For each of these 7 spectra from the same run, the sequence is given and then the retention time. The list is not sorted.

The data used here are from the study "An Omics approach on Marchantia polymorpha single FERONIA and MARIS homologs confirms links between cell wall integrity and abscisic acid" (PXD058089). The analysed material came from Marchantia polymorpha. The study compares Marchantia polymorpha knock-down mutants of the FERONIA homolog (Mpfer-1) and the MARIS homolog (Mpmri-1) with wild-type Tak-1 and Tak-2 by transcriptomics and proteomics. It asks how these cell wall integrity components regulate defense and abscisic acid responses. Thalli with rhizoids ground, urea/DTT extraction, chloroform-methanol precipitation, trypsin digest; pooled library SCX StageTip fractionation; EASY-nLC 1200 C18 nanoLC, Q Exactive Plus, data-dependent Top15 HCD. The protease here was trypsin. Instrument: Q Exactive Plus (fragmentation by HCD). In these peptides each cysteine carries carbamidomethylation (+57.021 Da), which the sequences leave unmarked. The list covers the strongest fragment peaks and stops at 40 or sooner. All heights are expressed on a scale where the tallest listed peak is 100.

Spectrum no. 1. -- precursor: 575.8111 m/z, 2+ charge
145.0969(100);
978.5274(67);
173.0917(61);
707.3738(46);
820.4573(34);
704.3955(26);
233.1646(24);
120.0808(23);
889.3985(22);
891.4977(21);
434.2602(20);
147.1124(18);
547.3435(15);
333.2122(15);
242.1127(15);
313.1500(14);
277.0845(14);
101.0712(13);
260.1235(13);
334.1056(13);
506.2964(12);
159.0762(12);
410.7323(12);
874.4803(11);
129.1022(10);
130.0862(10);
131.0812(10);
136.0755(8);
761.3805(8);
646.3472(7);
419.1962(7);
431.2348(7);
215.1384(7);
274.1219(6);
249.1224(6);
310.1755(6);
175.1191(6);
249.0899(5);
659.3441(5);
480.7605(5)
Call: TASALCLTSVK (very strong, 99%)
Fragment ions:
145.0969(100) (a2);
978.5274(67) (y9);
173.0917(61) (b2);
707.3738(46) (y6);
820.4573(34) (y7);
704.3955(26) (?);
233.1646(24) (?);
120.0808(23) (?);
889.3985(22) (?);
891.4977(21) (y8);
434.2602(20) (y4);
147.1124(18) (y1);
547.3435(15) (y5);
333.2122(15) (y3);
242.1127(15) (b3-H2O);
313.1500(14) (b4-H2O);
277.0845(14) (?);
101.0712(13) (?);
260.1235(13) (b3);
334.1056(13) (?);
506.2964(12) (?);
159.0762(12) (int(AS));
410.7323(12) (y7^2+);
874.4803(11) (?);
129.1022(10) (y1-H2O);
130.0862(10) (y1-NH3);
131.0812(10) (int(AS-CO));
136.0755(8) (?);
761.3805(8) (?);
646.3472(7) (?);
419.1962(7) (?);
431.2348(7) (?);
215.1384(7) (int(LT));
274.1219(6) (int(LC));
249.1224(6) (?);
310.1755(6) (?);
175.1191(6) (?);
249.0899(5) (?);
659.3441(5) (?);
480.7605(5) (y9-H2O^2+)
Eluted at 54.3 min

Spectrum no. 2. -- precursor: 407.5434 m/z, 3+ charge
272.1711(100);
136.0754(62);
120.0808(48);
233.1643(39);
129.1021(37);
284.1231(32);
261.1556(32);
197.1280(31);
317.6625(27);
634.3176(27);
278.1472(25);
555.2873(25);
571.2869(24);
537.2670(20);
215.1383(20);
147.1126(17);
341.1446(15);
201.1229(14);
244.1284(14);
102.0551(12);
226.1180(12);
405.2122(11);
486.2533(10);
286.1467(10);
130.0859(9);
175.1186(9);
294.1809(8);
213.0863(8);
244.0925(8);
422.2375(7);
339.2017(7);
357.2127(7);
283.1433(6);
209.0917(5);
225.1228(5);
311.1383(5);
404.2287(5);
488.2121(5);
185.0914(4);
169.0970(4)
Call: DKIETPDQFK (very strong, 99%)
Fragment ions:
272.1711(100) (?);
136.0754(62) (?);
120.0808(48) (imm F);
233.1643(39) (?);
129.1021(37) (y1-H2O);
284.1231(32) (?);
261.1556(32) (?);
197.1280(31) (?);
317.6625(27) (y5^2+);
634.3176(27) (y5);
278.1472(25) (?);
555.2873(25) (?);
571.2869(24) (?);
537.2670(20) (y4);
215.1383(20) (?);
147.1126(17) (y1);
341.1446(15) (int(PDQ));
201.1229(14) (?);
244.1284(14) (b2);
102.0551(12) (imm E);
226.1180(12) (b2-H2O);
405.2122(11) (y3-NH3);
486.2533(10) (b4);
286.1467(10) (?);
130.0859(9) (y1-NH3);
175.1186(9) (?);
294.1809(8) (y2);
213.0863(8) (?);
244.0925(8) (?);
422.2375(7) (y3);
339.2017(7) (b3-H2O);
357.2127(7) (b3);
283.1433(6) (?);
209.0917(5) (?);
225.1228(5) (?);
311.1383(5) (?);
404.2287(5) (y3-H2O);
488.2121(5) (int(PDQF));
185.0914(4) (?);
169.0970(4) (?)
Eluted at 40.6 min

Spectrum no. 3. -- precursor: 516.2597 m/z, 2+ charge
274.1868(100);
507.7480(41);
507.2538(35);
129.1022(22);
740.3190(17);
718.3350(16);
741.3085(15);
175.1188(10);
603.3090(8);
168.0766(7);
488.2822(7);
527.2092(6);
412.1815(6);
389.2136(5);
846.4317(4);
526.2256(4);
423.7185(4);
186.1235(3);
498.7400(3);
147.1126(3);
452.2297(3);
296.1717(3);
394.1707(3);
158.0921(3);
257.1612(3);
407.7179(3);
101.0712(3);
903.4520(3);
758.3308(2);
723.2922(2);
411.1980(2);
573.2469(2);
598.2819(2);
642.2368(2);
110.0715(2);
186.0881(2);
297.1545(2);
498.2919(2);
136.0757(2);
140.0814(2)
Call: QGKDDVDVR (very strong, 99%)
Fragment ions:
274.1868(100) (y2);
507.7480(41) (prec-NH3^2+);
507.2538(35) (prec-H2O^2+);
129.1022(22) (?);
740.3190(17) (b7-H2O);
718.3350(16) (y6);
741.3085(15) (b7-NH3);
175.1188(10) (y1);
603.3090(8) (y5);
168.0766(7) (b2-H2O);
488.2822(7) (y4);
527.2092(6) (b5-NH3);
412.1815(6) (b4-NH3);
389.2136(5) (y3);
846.4317(4) (y7);
526.2256(4) (b5-H2O);
423.7185(4) (y7^2+);
186.1235(3) (int(GK));
498.7400(3) (?);
147.1126(3) (?);
452.2297(3) (y8^2+);
296.1717(3) (b3-H2O);
394.1707(3) (?);
158.0921(3) (a2);
257.1612(3) (y2-NH3);
407.7179(3) (?);
101.0712(3) (a1);
903.4520(3) (y8);
758.3308(2) (b7);
723.2922(2) (?);
411.1980(2) (b4-H2O);
573.2469(2) (?);
598.2819(2) (?);
642.2368(2) (?);
110.0715(2) (?);
186.0881(2) (b2);
297.1545(2) (b3-NH3);
498.2919(2) (?);
136.0757(2) (?);
140.0814(2) (?)
Eluted at 9.8 min

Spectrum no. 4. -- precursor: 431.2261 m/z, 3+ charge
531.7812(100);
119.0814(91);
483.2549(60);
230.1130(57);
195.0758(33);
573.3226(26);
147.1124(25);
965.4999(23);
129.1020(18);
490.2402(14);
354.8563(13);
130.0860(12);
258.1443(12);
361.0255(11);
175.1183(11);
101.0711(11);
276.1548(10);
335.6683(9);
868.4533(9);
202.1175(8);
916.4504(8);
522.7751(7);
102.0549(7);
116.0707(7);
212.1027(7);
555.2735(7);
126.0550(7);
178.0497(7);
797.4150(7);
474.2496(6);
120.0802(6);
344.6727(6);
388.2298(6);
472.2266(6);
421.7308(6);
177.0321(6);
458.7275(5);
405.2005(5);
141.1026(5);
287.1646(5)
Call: TQPPASHPTVEK (very strong, 99%)
Fragment ions:
531.7812(100) (y10^2+);
119.0814(91) (?);
483.2549(60) (y9^2+);
230.1130(57) (b2);
195.0758(33) (?);
573.3226(26) (y5);
147.1124(25) (y1);
965.4999(23) (y9);
129.1020(18) (y1-H2O);
490.2402(14) (int(PPASH));
354.8563(13) (y10^3+);
130.0860(12) (y1-NH3);
258.1443(12) (y2-H2O);
361.0255(11) (?);
175.1183(11) (?);
101.0711(11) (imm Q);
276.1548(10) (y2);
335.6683(9) (?);
868.4533(9) (y8);
202.1175(8) (a2);
916.4504(8) (?);
522.7751(7) (y10-H2O^2+);
102.0549(7) (imm E);
116.0707(7) (?);
212.1027(7) (b2-H2O);
555.2735(7) (?);
126.0550(7) (?);
178.0497(7) (?);
797.4150(7) (y7);
474.2496(6) (y9-H2O^2+);
120.0802(6) (?);
344.6727(6) (?);
388.2298(6) (?);
472.2266(6) (?);
421.7308(6) (?);
177.0321(6) (?);
458.7275(5) (?);
405.2005(5) (?);
141.1026(5) (?);
287.1646(5) (y5^2+)
Eluted at 16.8 min

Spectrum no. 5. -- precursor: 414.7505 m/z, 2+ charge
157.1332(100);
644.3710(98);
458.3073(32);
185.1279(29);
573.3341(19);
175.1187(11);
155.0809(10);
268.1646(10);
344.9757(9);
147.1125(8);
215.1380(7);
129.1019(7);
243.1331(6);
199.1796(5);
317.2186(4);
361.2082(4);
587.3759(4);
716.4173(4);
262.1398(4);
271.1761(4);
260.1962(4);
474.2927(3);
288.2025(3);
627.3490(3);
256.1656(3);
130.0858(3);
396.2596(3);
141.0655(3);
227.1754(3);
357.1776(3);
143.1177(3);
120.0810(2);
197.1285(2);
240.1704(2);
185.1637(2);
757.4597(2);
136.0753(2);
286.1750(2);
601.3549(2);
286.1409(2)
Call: AIADGLLR (very strong, 99%)
Fragment ions:
157.1332(100) (a2);
644.3710(98) (y6);
458.3073(32) (y4);
185.1279(29) (b2);
573.3341(19) (y5);
175.1187(11) (y1);
155.0809(10) (?);
268.1646(10) (?);
344.9757(9) (?);
147.1125(8) (?);
215.1380(7) (?);
129.1019(7) (?);
243.1331(6) (?);
199.1796(5) (int(LL-CO));
317.2186(4) (?);
361.2082(4) (?);
587.3759(4) (?);
716.4173(4) (?);
262.1398(4) (?);
271.1761(4) (y2-NH3);
260.1962(4) (?);
474.2927(3) (?);
288.2025(3) (y2);
627.3490(3) (y6-NH3);
256.1656(3) (b3);
130.0858(3) (?);
396.2596(3) (?);
141.0655(3) (?);
227.1754(3) (int(LL));
357.1776(3) (int(IADG));
143.1177(3) (?);
120.0810(2) (?);
197.1285(2) (?);
240.1704(2) (?);
185.1637(2) (?);
757.4597(2) (y7);
136.0753(2) (?);
286.1750(2) (?);
601.3549(2) (?);
286.1409(2) (int(DGL))
Apparently also in the isolation window: IELLVDK/2 at m/z 415.26, with y1 147.1125, b2 243.1331, y2 262.1398, y3 361.2082, y4 474.2927, y5 587.3759, y6 716.4173
Eluted at 57.6 min

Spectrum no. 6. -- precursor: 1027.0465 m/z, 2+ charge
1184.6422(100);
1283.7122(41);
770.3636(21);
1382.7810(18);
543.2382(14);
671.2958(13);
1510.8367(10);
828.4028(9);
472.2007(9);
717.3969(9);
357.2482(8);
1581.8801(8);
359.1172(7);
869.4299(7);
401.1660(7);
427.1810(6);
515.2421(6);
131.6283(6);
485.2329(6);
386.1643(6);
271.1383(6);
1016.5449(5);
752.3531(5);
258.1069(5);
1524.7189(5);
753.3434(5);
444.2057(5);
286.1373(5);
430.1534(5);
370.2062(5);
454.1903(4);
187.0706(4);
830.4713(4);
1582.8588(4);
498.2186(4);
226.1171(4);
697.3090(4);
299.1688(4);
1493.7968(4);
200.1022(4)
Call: DGIDAAQVVPAWLSCLPLK (very strong, 99%)
Fragment ions:
1184.6422(100) (y10);
1283.7122(41) (y11);
770.3636(21) (b8);
1382.7810(18) (y12);
543.2382(14) (b6);
671.2958(13) (b7);
1510.8367(10) (y13);
828.4028(9) (?);
472.2007(9) (b5);
717.3969(9) (y6);
357.2482(8) (y3);
1581.8801(8) (y14);
359.1172(7) (?);
869.4299(7) (b9);
401.1660(7) (b4);
427.1810(6) (?);
515.2421(6) (a6);
131.6283(6) (?);
485.2329(6) (?);
386.1643(6) (int(DAAQ));
271.1383(6) (int(AAQ));
1016.5449(5) (y8);
752.3531(5) (b8-H2O);
258.1069(5) (int(DAA));
1524.7189(5) (?);
753.3434(5) (b8-NH3);
444.2057(5) (a5);
286.1373(5) (b3);
430.1534(5) (?);
370.2062(5) (int(AAQV));
454.1903(4) (b5-H2O);
187.0706(4) (int(DA));
830.4713(4) (y7);
1582.8588(4) (?);
498.2186(4) (?);
226.1171(4) (?);
697.3090(4) (?);
299.1688(4) (int(AQV));
1493.7968(4) (y13-NH3);
200.1022(4) (int(AQ))
Eluted at 98.6 min

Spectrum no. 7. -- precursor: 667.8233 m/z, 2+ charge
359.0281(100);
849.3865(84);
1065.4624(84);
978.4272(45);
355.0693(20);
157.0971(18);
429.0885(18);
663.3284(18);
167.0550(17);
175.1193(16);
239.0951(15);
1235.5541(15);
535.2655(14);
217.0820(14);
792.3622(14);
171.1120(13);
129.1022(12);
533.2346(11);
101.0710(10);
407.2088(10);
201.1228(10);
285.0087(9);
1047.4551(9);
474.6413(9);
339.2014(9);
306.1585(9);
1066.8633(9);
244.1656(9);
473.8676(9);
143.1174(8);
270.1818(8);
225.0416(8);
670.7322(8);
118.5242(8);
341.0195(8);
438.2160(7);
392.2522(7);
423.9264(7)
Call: VGLSEGEQQTMR (very strong, 99%)
Fragment ions:
359.0281(100) (?);
849.3865(84) (y7);
1065.4624(84) (y9);
978.4272(45) (y8);
355.0693(20) (?);
157.0971(18) (b2);
429.0885(18) (?);
663.3284(18) (y5);
167.0550(17) (?);
175.1193(16) (y1);
239.0951(15) (?);
1235.5541(15) (y11);
535.2655(14) (y4);
217.0820(14) (int(SE));
792.3622(14) (y6);
171.1120(13) (int(GL));
129.1022(12) (a2);
533.2346(11) (y9^2+);
101.0710(10) (imm Q);
407.2088(10) (y3);
201.1228(10) (int(LS));
285.0087(9) (?);
1047.4551(9) (y9-H2O);
474.6413(9) (?);
339.2014(9) (b4-H2O);
306.1585(9) (y2);
1066.8633(9) (?);
244.1656(9) (?);
473.8676(9) (?);
143.1174(8) (int(GL-CO));
270.1818(8) (b3);
225.0416(8) (?);
670.7322(8) (?);
118.5242(8) (?);
341.0195(8) (?);
438.2160(7) (?);
392.2522(7) (?);
423.9264(7) (?)
Eluted at 39.4 min